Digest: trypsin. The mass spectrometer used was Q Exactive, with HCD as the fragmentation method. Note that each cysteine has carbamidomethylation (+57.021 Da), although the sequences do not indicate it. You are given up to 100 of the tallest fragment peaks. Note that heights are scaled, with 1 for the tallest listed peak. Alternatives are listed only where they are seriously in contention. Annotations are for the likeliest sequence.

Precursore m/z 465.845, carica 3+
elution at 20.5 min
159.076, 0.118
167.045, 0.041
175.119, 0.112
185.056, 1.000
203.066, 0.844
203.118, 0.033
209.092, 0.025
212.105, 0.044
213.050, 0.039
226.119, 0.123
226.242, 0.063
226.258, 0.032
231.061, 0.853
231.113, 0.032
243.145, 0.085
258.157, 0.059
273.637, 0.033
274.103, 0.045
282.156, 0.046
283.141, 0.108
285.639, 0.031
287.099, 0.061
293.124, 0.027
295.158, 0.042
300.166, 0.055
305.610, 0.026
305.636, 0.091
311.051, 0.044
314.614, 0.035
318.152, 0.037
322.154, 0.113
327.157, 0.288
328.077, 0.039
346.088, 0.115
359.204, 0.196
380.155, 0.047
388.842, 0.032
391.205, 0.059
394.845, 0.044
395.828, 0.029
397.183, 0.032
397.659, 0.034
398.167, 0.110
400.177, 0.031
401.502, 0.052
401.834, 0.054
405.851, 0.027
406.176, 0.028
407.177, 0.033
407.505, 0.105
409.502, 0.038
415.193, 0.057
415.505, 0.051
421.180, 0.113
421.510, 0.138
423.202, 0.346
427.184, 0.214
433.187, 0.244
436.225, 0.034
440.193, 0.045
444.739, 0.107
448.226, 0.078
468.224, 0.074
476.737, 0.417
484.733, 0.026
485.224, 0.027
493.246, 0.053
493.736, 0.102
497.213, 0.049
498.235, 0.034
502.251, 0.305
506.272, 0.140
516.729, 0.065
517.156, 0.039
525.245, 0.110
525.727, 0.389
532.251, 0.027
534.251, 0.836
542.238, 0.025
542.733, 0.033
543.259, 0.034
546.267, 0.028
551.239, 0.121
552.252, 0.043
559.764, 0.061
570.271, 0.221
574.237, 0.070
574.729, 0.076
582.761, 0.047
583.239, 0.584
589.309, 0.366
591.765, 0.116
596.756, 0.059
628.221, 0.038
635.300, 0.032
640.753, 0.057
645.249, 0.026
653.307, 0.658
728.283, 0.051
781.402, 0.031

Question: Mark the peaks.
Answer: 175.119 y1 +R, 322.154 y2 +M[+15.9949], 423.202 y3 +T, 212.105 y3++, 570.271 y4 +F, 285.639 y4++, 440.193 y6++ +KT[+79.9663], 497.213 y7++ +N, 525.727 y8++ +G, 583.239 y9++ +D, 640.753 y10++ +D, 231.061 b2 +DD, 346.088 b3 +D, 517.156 b5 +GN, 645.249 b6 +K, 258.157 y2-CH4SO, 359.204 y3-CH4SO, 406.176 y3-NH3, 506.272 y4-CH4SO, 653.307 y5-H3PO4, 327.157 y5-H3PO4++, 781.402 y6-H3PO4, 391.205 y6-H3PO4++, 448.226 y7-H3PO4++, 476.737 y8-H3PO4++, 534.251 y9-H3PO4++, 551.239 y9-CH4SO++, 574.237 y9-H2O++, 574.729 y9-NH3++, 591.765 y10-H3PO4++, 213.050 b2-H2O, 328.077 b3-H2O, 628.221 b6-NH3, 314.614 b6-NH3++, 728.283 b7-H3PO4, 203.066 a2, 433.187 prec-H3PO4+++, 243.145 int NK, 287.099 int DGN, 300.166 int GNK, 415.193 int DGNK

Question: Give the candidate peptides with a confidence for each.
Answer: DDDGNKT[+79.9663]FTM[+15.9949]R (99%)

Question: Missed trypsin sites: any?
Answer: 1 altogether: after K6.